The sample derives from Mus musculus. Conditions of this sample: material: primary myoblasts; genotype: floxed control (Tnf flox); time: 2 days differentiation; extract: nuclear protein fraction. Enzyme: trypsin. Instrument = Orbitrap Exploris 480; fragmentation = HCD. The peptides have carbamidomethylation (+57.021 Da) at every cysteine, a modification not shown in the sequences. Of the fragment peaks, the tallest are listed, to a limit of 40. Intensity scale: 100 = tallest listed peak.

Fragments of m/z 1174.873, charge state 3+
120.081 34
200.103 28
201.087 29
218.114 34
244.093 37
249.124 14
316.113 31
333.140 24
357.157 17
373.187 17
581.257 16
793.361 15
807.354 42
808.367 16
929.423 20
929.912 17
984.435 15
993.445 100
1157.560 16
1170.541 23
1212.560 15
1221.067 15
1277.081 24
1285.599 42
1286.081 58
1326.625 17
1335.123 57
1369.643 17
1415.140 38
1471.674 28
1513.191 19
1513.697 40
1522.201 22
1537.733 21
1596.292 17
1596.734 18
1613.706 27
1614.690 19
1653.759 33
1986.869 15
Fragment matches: {"218.114": "y2", "333.140": "y3", "581.257": "y5", "1537.733": "y14", "1613.706": "b14", "807.354": "b14++", "929.423": "b16++", "993.445": "b17++", "1170.541": "b21++", "1221.067": "b22++", "1285.599": "b23++", "1335.123": "b24++", "1415.140": "b25++", "1471.674": "b26++", "1522.201": "b27++", "200.103": "y2-H2O", "201.087": "y2-NH3", "316.113": "y3-NH3", "984.435": "b17-H2O++", "1212.560": "b22-NH3++", "1277.081": "b23-NH3++", "1513.191": "b27-H2O++", "1513.697": "b27-NH3++", "244.093": "int. DQ", "249.124": "int. TF", "373.187": "int. PFQ", "120.081": "immonium F"}
Candidate peptides:
- EDGTWGTEHREPAFPFQPGSITEVCITFDQA (0.90)
Molecular formula: C156H224N40O52S | Intensity explained: 75% | Backbone bonds with an ion: 12 of 30 | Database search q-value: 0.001 | Protein match: Galectin-1 (Lgals1, P16045) | Position in protein: 65-95 | Measured neutral mass: 3521.597 Da | Peptide ends: one end was not made by the enzyme